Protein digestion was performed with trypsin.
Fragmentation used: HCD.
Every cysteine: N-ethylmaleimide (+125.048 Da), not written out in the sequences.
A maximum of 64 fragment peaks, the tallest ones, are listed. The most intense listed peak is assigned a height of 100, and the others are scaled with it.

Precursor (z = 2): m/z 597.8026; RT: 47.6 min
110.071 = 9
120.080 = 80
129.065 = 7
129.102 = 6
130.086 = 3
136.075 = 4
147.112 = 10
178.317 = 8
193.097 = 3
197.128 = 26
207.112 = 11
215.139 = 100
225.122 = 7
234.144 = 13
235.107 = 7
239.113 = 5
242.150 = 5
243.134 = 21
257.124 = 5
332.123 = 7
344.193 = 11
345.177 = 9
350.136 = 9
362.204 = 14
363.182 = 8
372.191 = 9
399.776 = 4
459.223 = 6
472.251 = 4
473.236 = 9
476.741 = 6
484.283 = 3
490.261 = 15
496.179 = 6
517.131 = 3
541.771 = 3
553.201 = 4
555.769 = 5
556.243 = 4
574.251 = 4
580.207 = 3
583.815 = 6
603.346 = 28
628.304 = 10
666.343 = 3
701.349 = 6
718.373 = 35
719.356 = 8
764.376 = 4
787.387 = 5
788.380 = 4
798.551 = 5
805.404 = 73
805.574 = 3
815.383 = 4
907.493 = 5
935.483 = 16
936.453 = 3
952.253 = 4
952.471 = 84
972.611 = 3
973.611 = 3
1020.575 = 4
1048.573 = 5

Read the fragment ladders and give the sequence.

Taking the precursor at m/z 597.8026 with its charge of 2+, we get a neutral mass of 1193.591 Da.

y series (read from the C-terminus; start 19.018, water plus a proton):
y1 147.112: +128.094 = K
y2 234.144: +87.032 = S
y3 362.204: +128.060 = Q
y4 490.261: +128.057 = Q
y5 603.346: +113.085 = L/I
y6 718.373: +115.027 = D
y7 805.404: +87.031 = S
y8 952.471: +147.067 = F
The last y ion falls 242.13 short of MH+, which corresponds to a gap, perhaps E + L/I, or K + N

Partial sequence: <gap 242.13>FSDLQQSK. Leu and Ile weigh the same, so both are written L.

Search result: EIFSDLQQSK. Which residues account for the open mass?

- EI: calculated 242.127, observed 242.13
The whole peptide comes to 1193.593 Da, against 1193.591 measured.

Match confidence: firm, 99%
Assigned peaks: y1+ at 147.112, y2+ at 234.144, y3+ at 362.204, y4+ at 490.261, y5+ at 603.346, y6+ at 718.373, y7+ at 805.404, y8+ at 952.471, y8++ at 476.741, b2+ at 243.134, y1-H2O+ at 129.102, y1-NH3+ at 130.086, y3-H2O+ at 344.193, y3-NH3+ at 345.177, y4-H2O+ at 472.251, y4-NH3+ at 473.236, y6-NH3+ at 701.349, y7-H2O+ at 787.387, y7-NH3+ at 788.380, b2-H2O+ at 225.122, b3-H2O+ at 372.191, b4-H2O+ at 459.223, b5-H2O+ at 574.251, a2+ at 215.139, internal-FS-CO at 207.112, internal-FS at 235.107, internal-LQ at 242.150, internal-QQ at 257.124, internal-FSD-H2O at 332.123, internal-FSD at 350.136, immonium F at 120.080